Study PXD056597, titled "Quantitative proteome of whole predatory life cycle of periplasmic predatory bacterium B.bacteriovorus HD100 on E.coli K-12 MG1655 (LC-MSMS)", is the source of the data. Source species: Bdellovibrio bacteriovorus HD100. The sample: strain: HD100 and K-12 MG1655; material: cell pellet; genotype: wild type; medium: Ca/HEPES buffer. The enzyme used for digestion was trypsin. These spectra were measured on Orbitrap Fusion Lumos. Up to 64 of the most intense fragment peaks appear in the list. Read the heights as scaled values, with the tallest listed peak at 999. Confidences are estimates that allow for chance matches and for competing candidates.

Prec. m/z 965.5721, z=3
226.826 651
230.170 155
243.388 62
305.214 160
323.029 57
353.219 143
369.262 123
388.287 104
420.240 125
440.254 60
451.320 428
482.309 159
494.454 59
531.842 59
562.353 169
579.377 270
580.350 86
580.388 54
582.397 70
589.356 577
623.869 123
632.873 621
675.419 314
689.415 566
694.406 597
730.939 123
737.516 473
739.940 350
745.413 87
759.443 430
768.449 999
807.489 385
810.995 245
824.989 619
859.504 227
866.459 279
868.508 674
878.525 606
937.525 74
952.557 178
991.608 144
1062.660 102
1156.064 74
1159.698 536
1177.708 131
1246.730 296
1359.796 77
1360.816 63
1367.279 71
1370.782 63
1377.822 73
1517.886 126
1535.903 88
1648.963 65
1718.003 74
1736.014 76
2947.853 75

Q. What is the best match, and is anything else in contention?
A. (+304.21)-K(+304.21)PEVDSITGLSPAIAIDQK(+304.21)
Confidence: 0.99

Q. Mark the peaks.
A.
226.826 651 none
230.170 155 none
243.388 62 none
305.214 160 cleaved tag
323.029 57 none
353.219 143 PAIA internal
369.262 123 b1++
388.287 104 none
420.240 125 none
440.254 60 none
451.320 428 y1
482.309 159 b3++
494.454 59 none
531.842 59 b4++
562.353 169 y2-NH3
579.377 270 y2
580.350 86 y8++
580.388 54 none
582.397 70 none
589.356 577 b5++
623.869 123 y9++
632.873 621 b6++
675.419 314 none
689.415 566 b7++
694.406 597 y3
730.939 123 b8-H2O++
737.516 473 b1
739.940 350 b8++
745.413 87 none
759.443 430 y12++
768.449 999 b9++
807.489 385 y4
810.995 245 none
824.989 619 b10++
859.504 227 y14++
866.459 279 none
868.508 674 b11++
878.525 606 y5
937.525 74 none
952.557 178 b13++
991.608 144 y6
1062.660 102 none
1156.064 74 none
1159.698 536 y8
1177.708 131 b5
1246.730 296 y9
1359.796 77 none
1360.816 63 none
1367.279 71 none
1370.782 63 none
1377.822 73 b7
1517.886 126 y12
1535.903 88 b9
1648.963 65 b10
1718.003 74 y14
1736.014 76 b11
2947.853 75 none